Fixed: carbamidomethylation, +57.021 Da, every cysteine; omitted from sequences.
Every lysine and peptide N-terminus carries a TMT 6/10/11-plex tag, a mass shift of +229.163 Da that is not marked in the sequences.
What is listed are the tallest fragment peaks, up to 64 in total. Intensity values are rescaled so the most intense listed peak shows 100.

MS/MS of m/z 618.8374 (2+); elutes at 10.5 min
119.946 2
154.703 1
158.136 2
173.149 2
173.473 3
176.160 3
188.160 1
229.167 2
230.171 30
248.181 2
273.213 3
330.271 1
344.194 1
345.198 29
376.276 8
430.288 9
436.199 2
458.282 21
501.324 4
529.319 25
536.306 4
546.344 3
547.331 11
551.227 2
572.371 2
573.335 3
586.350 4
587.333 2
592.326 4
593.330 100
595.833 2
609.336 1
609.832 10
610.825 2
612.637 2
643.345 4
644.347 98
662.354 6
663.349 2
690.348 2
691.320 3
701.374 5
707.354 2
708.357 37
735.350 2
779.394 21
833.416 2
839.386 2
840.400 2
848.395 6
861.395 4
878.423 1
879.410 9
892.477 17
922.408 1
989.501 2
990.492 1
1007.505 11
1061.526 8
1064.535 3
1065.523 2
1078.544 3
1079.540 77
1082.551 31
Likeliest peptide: DLAN(deam)GCK
Confidence in the match: secure, 99%
Lower-ranked matches: nothing close
Mods: deamidation on N4
Elemental formula: C46[13C]8H91N11[15N]2O17S
Share of listed intensity explained: 63%
Backbone bonds with an ion: 6 of 6
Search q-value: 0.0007
Precursor neutral mass: 1235.660 Da
Residues the ladder does not order: none
Fragment assignments:
230.17: whole tag
345.20: b1
376.28: y1
430.29: a2
458.28: b2
501.32: a3
529.32: b3
536.31: y2
593.33: y3
609.83: precursor-H2O++
644.35: b4
690.35: y4-H2O
701.37: b5
708.36: y4
779.39: y5
861.40: b6
892.48: y6

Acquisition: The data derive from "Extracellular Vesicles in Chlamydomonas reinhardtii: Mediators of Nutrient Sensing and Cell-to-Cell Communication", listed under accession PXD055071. The specimen is from Chlamydomonas reinhardtii. The proteins were cleaved with trypsin. Spectra were recorded on Orbitrap Fusion using HCD fragmentation.